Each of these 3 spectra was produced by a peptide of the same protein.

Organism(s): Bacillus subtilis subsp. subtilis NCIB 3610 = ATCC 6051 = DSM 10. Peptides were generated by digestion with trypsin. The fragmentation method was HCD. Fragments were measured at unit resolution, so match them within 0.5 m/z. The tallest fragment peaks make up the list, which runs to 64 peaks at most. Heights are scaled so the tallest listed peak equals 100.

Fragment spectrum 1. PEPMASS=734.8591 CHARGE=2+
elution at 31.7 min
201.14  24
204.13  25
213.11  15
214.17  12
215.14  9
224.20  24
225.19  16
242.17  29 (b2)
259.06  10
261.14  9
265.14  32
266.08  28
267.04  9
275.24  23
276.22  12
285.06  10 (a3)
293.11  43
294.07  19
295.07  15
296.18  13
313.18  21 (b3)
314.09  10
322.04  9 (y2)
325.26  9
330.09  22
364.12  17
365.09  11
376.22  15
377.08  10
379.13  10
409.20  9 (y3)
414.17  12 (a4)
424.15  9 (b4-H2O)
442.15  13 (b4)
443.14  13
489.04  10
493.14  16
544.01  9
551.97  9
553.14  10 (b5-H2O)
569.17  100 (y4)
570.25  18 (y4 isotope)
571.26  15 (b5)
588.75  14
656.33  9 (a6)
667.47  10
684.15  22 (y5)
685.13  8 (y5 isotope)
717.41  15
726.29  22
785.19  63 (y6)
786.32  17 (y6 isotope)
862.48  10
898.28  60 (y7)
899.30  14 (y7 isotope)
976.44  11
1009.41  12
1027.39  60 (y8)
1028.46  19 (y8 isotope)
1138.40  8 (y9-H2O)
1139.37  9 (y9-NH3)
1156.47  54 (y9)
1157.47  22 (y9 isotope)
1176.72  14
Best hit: KLAEELTDC(cam)SFR (near certain)

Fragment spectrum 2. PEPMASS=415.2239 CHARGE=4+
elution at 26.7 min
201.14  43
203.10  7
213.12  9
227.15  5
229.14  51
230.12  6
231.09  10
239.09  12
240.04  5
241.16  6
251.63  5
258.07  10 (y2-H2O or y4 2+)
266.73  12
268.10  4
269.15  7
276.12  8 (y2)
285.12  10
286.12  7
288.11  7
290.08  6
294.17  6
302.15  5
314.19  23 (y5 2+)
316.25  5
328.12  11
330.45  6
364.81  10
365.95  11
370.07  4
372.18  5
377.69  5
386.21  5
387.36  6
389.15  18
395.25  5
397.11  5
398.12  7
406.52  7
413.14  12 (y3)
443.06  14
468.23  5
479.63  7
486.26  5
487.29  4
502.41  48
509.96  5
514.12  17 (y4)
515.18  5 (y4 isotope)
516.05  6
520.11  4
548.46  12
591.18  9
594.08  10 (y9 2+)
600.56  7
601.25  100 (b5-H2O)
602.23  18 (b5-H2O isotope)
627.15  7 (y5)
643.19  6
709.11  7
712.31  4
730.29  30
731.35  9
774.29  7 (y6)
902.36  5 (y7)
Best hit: LKTEFHQFITHEK (near certain)

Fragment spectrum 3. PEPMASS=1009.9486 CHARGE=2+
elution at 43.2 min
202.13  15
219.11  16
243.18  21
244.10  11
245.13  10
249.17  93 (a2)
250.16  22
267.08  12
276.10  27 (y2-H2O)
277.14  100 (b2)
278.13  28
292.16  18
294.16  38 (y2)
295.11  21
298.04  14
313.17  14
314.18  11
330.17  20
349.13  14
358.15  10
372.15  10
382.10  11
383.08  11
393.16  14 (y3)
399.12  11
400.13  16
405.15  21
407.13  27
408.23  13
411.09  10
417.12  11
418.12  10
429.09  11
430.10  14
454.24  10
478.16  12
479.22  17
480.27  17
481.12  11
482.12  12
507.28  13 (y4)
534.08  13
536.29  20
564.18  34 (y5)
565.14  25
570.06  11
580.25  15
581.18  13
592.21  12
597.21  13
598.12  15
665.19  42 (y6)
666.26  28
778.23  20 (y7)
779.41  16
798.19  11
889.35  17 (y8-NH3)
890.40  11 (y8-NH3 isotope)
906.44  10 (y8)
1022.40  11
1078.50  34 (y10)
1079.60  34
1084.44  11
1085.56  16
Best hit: IYMC(cam)DEEGDQLTGNVFK (near certain)

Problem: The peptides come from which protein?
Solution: Uncharacterized EAL-domain containing protein YkuI (ykuI, O35014).

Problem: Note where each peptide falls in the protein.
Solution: LKTEFHQFITHEK (250-262), KLAEELTDCSFR (300-311), IYMCDEEGDQLTGNVFK (312-328).

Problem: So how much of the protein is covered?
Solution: 10% of the sequence (42 out of 407 residues).